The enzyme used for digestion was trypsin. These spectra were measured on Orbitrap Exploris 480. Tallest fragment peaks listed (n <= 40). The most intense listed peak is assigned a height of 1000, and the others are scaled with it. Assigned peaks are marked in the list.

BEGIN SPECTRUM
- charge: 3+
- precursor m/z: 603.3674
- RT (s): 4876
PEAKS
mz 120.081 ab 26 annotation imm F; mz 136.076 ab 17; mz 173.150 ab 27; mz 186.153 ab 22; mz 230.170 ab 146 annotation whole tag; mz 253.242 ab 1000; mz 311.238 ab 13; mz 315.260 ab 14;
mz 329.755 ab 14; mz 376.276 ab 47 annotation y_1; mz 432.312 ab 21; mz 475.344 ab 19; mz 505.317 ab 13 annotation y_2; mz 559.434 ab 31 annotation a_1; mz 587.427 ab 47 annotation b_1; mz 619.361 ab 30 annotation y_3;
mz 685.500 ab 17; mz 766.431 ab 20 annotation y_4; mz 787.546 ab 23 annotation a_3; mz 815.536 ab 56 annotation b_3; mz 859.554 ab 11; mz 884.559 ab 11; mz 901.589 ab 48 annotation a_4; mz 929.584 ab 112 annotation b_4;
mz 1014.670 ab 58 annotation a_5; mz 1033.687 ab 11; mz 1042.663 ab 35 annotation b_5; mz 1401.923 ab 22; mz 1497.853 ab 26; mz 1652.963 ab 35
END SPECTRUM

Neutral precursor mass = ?
In daltons, 1807.080, from (m/z − 1.00728) × 3.

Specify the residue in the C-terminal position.
The residue is lysine (K).

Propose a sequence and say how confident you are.
(tmt)-K(tmt)VENLFNEK(tmt), 99%

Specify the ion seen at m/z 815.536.
m/z 815.536: b_3, the first 3 residues (KVE), charge 1+.

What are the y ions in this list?
y1, y2, y3 and y4.

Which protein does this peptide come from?
General transcription factor II-I (GTF2I, P78347), residues 736 to 744.